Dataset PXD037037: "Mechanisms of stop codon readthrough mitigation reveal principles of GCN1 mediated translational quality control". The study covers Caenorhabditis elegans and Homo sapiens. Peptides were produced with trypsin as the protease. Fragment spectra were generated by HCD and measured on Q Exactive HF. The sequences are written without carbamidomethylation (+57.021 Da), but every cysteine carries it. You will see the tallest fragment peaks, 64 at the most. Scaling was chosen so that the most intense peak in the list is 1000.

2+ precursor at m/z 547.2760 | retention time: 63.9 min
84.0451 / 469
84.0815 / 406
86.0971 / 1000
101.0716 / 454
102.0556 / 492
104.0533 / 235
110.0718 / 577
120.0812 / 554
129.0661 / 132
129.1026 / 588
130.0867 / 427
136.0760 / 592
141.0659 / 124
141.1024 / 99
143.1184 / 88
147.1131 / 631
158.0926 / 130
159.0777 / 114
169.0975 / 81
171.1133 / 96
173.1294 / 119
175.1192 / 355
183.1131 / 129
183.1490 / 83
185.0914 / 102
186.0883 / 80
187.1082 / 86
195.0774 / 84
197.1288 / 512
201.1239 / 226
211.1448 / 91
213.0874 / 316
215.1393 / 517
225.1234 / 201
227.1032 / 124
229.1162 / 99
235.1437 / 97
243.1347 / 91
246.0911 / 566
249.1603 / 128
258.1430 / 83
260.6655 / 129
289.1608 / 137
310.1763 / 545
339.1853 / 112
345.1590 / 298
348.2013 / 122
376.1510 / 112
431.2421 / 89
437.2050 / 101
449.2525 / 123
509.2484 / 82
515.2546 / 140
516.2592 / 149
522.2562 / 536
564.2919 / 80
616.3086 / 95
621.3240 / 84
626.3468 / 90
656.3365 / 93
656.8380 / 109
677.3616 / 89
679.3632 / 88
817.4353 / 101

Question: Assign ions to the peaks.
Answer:
- y1, 147.11
- y2, 310.18
- y4, 522.26
- y5, 621.32
- b2, 243.13
- y1-H2O, 129.10
- y1-NH3, 130.09
- b2-H2O, 225.12
- a1, 102.06
- a2, 215.14
- int(PDY), 376.15
- imm. E-H2O, 84.05
- imm. K-NH3, 84.08
- imm. L/I, 86.10
- imm. Y, 136.08

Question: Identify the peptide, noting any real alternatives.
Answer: ELETVPDYK (very strong)

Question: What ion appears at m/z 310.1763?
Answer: m/z 310.1763 represents y2, namely the last 2 residues (YK), charge 1+.